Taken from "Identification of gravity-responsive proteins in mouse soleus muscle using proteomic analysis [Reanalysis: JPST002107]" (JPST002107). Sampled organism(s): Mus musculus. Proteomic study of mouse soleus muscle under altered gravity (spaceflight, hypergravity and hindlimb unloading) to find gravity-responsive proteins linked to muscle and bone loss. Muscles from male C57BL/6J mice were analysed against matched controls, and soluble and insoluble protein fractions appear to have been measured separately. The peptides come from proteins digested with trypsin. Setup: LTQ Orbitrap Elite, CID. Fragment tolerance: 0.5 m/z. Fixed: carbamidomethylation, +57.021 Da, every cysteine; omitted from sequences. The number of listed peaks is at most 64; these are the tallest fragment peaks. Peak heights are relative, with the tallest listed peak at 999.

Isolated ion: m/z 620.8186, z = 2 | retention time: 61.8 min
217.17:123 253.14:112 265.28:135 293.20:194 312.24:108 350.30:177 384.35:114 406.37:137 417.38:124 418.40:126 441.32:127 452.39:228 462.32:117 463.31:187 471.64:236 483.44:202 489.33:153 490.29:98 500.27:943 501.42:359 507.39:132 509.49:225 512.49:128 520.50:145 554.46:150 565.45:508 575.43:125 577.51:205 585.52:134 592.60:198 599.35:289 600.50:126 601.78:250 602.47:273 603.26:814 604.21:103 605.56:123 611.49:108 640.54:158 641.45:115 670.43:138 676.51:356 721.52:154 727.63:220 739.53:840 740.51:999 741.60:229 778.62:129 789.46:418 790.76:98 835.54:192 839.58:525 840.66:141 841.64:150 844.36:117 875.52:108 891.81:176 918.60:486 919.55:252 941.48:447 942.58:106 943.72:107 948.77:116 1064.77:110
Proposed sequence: unassigned
Precursor neutral mass: 1239.623 Da